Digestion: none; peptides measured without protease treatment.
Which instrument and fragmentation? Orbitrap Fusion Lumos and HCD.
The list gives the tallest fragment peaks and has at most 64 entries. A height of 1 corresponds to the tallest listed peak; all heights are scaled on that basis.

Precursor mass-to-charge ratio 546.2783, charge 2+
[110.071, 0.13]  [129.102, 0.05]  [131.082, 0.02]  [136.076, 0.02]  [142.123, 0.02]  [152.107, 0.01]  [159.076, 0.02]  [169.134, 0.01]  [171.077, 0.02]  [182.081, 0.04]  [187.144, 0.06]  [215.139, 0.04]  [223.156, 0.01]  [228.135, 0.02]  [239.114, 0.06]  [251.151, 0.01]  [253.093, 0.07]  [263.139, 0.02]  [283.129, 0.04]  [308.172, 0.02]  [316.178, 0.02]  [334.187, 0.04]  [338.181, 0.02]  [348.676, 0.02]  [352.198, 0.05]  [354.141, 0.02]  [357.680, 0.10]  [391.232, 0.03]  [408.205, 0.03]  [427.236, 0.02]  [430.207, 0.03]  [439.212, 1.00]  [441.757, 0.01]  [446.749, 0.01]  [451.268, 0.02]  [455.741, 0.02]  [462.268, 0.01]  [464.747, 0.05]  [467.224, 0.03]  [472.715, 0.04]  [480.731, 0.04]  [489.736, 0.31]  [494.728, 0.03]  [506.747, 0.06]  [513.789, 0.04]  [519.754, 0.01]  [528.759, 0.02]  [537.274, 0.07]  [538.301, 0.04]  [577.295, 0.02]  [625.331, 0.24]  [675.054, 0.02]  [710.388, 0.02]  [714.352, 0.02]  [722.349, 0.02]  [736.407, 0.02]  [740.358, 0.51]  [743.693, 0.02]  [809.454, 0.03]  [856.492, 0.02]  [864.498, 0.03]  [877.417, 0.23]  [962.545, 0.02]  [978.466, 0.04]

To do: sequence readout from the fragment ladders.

Precursor record: m/z 546.2783 | charge 2+ | neutral mass 1090.542 Da.

y series, reading in from the C-terminus, initial value water plus a proton (19.018):
y1 182.081: +163.063 = Y
y2 338.181: +156.100 = R
y3 451.268: +113.087 = L/I
y4 538.301: +87.033 = S
y5 625.331: +87.030 = S
y6 740.358: +115.027 = D
y7 877.417: +137.059 = H
y8 978.466: +101.049 = T
Step from the final y ion to the whole peptide (MH+): 113.08 = L/I

Stepping through the b ions from the N-terminus, beginning from a proton (1.007):
b2 215.139: +214.132 = a gap that could be L/I + T
b3 352.198: +137.059 = H
b4 467.224: +115.026 = D

The matched sequence, LTHDSSIRY, has a theoretical mass of 1090.541 Da. These steps cannot tell L from I.

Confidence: 0.99
Fragment matches: 182.081 (y1), 338.181 (y2), 451.268 (y3), 538.301 (y4), 625.331 (y5), 740.358 (y6), 877.417 (y7), 439.212 (y7++), 978.466 (y8), 489.736 (y8++), 215.139 (b2), 352.198 (b3), 467.224 (b4), 455.741 (b8++), 722.349 (y6-H2O), 430.207 (y7-H2O++), 480.731 (y8-H2O++), 334.187 (b3-H2O), 187.144 (a2), 537.274 (prec-H2O++), 239.114 (internal-TH), 253.093 (internal-HD), 354.141 (internal-THD), 110.071 (imm(H)), 136.076 (imm(Y))